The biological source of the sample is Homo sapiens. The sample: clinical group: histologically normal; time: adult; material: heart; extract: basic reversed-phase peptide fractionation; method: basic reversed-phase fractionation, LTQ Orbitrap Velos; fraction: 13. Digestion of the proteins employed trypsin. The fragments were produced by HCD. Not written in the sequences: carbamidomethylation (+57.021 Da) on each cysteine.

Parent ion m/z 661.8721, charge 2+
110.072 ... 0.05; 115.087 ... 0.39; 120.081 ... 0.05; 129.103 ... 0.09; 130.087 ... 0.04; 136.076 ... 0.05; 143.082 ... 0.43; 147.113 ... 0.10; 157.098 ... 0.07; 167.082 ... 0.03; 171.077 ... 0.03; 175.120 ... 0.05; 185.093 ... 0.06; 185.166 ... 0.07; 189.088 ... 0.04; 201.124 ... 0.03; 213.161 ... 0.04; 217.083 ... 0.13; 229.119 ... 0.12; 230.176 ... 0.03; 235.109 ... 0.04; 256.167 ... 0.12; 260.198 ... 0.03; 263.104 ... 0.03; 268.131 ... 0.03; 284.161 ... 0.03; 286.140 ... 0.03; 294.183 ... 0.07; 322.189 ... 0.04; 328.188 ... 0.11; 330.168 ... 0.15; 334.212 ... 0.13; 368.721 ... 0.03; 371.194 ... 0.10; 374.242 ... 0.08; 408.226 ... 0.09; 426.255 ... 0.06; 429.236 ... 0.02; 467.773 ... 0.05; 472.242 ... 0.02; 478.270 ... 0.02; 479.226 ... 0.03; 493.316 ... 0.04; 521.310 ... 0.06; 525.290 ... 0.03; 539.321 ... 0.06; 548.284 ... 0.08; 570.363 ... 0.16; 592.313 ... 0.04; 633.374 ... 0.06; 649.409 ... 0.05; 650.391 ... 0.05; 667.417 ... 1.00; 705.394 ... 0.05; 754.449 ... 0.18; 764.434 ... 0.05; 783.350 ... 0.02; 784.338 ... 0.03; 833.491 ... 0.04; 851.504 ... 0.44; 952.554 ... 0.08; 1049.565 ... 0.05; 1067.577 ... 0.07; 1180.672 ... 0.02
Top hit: [+43.0058]-VLDTPSPPVNLK
Estimated probability: 99%
Molecular formula: C59H99N15O19
Precursor error: +4.1 ppm
Cleavages seen: 10 of 11
From protein: Titin (TTN, Q8WZ42)
Protein positions: 23957-23968
Species: Homo sapiens
Order not shown by the fragments: P8-V9
Matched peaks: {"a1": 115.087, "y1-H2O": 129.103, "y1-NH3": 130.087, "b1": 143.082, "y1": 147.113, "PS-CO internal": 157.098, "PS-H2O internal": 167.082, "PS internal": 185.093, "DT-CO internal": 189.088, "LD-CO internal": 201.124, "DT internal": 217.083, "LD internal": 229.119, "b2": 256.167, "y2": 260.198, "TPS-H2O internal": 268.131, "TPS internal": 286.140, "PPV internal": 294.183, "LDT internal": 330.168, "y6^2+": 334.212, "y7-H2O^2+": 368.721, "b3": 371.194, "y3": 374.242, "PPVN internal": 408.226, "y8^2+": 426.255, "y9-H2O^2+": 467.773, "b4": 472.242, "PSPPV internal": 478.270, "PPVNL internal": 521.310, "y10-H2O^2+": 525.290, "y5": 570.363, "PSPPVN internal": 592.313, "y6-NH3": 650.391, "y6": 667.417, "y7": 754.449, "y8-H2O": 833.491, "y8": 851.504, "y9": 952.554, "y10-H2O": 1049.565, "y10": 1067.577, "y11": 1180.672}